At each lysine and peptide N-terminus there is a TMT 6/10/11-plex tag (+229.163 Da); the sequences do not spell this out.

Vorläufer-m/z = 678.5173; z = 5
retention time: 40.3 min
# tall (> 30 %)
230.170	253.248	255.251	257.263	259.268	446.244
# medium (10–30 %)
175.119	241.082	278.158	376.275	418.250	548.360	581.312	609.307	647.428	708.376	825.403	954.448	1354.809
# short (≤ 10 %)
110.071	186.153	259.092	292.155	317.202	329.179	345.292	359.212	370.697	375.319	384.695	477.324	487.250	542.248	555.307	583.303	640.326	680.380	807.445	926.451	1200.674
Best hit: ESHGQGEEEEELEKEEEEEEEIQR
Confidence: 90%
Modified residues: only the fixed ones; Monoisotopic mass: 3387.5480 Da; Error: +0.6 ppm; Cleavages seen: 9 of 23; Precursor neutral mass: 3387.550 Da; Order not shown by the fragments: E9-Q23
What each peak is: 110.071 is imm(H), 175.119 is y1, 230.170 is tag ion, 292.155 is b3++, 359.212 is b1, 384.695 is b5++, 418.250 is a2, 446.244 is b2, 542.248 is b8++, 555.307 is a3, 583.303 is b3, 640.326 is b4, 825.403 is b6, 926.451 is a7, 954.448 is b7

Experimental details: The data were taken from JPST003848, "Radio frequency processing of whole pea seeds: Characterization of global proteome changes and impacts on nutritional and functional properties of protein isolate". The sample was sourced from Lathyrus oleraceus subsp. oleraceus. For digestion, trypsin was used. For these measurements the instrument was Q Exactive.